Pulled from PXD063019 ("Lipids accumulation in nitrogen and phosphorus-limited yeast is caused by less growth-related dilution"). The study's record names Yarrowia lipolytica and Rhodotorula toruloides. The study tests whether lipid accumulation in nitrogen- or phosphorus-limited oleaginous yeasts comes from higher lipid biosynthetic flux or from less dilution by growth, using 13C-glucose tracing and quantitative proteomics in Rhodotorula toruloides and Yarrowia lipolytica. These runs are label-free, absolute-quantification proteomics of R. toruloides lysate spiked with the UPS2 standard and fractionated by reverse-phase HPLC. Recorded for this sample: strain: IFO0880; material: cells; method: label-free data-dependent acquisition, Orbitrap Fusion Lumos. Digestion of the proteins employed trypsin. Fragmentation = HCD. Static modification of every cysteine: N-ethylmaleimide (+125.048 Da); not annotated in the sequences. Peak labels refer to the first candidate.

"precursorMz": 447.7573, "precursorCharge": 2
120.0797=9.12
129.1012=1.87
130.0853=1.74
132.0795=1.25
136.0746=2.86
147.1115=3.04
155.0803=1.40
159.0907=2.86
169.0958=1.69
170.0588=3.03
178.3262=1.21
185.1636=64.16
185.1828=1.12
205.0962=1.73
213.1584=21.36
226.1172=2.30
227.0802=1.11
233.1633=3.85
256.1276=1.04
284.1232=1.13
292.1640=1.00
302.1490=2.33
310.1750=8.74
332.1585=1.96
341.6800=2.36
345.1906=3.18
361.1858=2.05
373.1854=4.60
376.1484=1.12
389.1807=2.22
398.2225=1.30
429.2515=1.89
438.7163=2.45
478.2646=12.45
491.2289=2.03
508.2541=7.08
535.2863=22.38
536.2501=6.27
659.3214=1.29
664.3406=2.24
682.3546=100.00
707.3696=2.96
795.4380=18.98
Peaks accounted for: y1 +K at 147.11 | y2 +Y at 310.18 | y4 +PA at 478.26 | y5 +G at 535.29 | y6 +F at 682.35 | y6^2 at 341.68 | y7 +L at 795.44 | y7^2 at 398.22 | b2 +VL at 213.16 | y1-H2O at 129.10 | y1-NH3 at 130.09 | y2-H2O at 292.16 | a2 at 185.16 | internal GP at 155.08 | internal PA at 169.10 | internal FG at 205.10 | internal GPA at 226.12 | internal FGP at 302.15 | internal PAY at 332.16 | internal FGPA at 373.19 | internal GPAY at 389.18 | F immonium at 120.08 | Y immonium at 136.07
Top hit: VLFGPAYK [highly likely, 90%] / VIFGPAYK [less likely, 5%]
Modified residues: none; Elemental formula: C45H67N9O10; Calculated mass: 893.5011 Da; Residues whose order the peaks leave open: P5-A6